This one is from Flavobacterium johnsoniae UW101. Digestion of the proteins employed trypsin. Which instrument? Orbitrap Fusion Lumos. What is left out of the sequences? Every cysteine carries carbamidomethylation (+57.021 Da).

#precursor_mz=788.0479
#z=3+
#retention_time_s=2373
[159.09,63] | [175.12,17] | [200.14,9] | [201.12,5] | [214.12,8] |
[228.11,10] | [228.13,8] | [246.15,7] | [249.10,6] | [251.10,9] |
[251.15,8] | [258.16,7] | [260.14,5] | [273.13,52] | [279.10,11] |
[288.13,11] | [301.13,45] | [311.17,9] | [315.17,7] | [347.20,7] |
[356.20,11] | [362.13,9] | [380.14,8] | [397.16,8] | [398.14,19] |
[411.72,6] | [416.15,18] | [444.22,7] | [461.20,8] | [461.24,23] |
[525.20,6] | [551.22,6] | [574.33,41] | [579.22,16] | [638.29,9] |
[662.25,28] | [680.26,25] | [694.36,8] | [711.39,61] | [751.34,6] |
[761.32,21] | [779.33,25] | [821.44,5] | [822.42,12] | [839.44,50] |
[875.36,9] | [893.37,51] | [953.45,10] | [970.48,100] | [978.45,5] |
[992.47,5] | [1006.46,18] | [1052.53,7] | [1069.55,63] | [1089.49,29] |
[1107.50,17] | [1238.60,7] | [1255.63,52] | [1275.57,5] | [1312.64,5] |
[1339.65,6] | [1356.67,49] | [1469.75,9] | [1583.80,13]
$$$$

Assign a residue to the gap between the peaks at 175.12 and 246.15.
Peak-to-peak difference 71.03; matches alanine (A), residue mass 71.04.

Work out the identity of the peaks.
{"159.09": "imm. W", "175.12": "y1", "200.14": "internal NI-CO", "201.12": "internal TV", "214.12": "internal VN", "228.13": "internal NI", "246.15": "y2", "251.10": "internal YD-CO", "251.15": "internal HL", "260.14": "internal TW-CO", "273.13": "a2", "279.10": "internal YD", "288.13": "internal TW", "301.13": "b2", "315.17": "internal TVN", "347.20": "y3", "356.20": "y6 2+", "362.13": "internal DYT-H2O", "380.14": "internal DYT", "397.16": "internal MQH", "398.14": "b3-H2O", "411.72": "y7-NH3 2+", "416.15": "b3", "444.22": "y4-NH3", "461.24": "y4", "551.22": "a4", "574.33": "y5", "579.22": "b4", "638.29": "b10-H2O 2+", "662.25": "b5-H2O", "680.26": "b5", "694.36": "y6-NH3", "711.39": "y6", "751.34": "a6", "761.32": "b6-H2O", "779.33": "b6", "821.44": "y7-H2O", "822.42": "y7-NH3", "839.44": "y7", "875.36": "b7-H2O", "893.37": "b7", "953.45": "y8-NH3", "970.48": "y8", "1006.46": "b8", "1052.53": "y9-NH3", "1069.55": "y9", "1089.49": "b9-H2O", "1107.50": "b9", "1238.60": "y10-NH3", "1255.63": "y10", "1275.57": "b10-H2O", "1339.65": "y11-NH3", "1356.67": "y11", "1469.75": "y12", "1583.80": "y13"}

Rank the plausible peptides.
1. HYDYTVNITWVMQHLNTAR, firm

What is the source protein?
Tryptophan 2 3-dioxygenase (Vermilion)-like protein (Fjoh_0731, A5FM08), residues 244 to 262.

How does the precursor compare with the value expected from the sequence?
Expected m/z 788.0514; deviation -4.5 ppm.

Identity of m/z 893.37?
The ion at m/z 893.37 is b7, corresponding to the first 7 residues (HYDYTVN), charge 1+.

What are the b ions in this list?
b2, b3, b4, b5, b6, b7, b8 and b9.